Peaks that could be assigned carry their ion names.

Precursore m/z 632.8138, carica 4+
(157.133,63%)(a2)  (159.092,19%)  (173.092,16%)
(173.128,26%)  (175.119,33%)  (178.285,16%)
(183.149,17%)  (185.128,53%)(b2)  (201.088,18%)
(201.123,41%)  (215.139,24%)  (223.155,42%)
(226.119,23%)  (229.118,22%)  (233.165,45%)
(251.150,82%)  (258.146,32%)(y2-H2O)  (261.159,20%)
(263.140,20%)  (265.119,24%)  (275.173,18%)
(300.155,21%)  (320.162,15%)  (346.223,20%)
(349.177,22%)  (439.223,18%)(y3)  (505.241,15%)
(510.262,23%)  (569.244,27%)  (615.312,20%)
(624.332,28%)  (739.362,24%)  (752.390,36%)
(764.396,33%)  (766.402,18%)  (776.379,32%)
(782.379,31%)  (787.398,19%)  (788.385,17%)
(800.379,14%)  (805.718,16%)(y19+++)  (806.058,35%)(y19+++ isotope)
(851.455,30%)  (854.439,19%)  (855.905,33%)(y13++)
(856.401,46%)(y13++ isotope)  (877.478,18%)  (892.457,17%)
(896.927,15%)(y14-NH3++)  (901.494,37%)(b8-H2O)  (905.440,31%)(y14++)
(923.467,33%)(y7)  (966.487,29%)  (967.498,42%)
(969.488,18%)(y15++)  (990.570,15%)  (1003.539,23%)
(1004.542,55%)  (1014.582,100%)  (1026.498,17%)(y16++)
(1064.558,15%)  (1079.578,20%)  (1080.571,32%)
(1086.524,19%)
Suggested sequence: IAEYNKVTQEYEHNKELYEK
Confidence in the match: 90%
Error: +1.2 ppm
Intensity explained: 25%
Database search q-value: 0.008
Order not shown by the fragments: E3-Y4, T8-H13, N14-L17, Y18-K20

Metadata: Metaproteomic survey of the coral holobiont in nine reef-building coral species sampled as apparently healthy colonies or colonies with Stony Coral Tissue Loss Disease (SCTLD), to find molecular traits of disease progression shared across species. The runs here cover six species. The sample: organism: Pseudodiploria strigosa; material: coral nubbin (tissue with skeleton). The peptides come from proteins digested with trypsin. Tandem mass spectra were obtained on Orbitrap Fusion Lumos.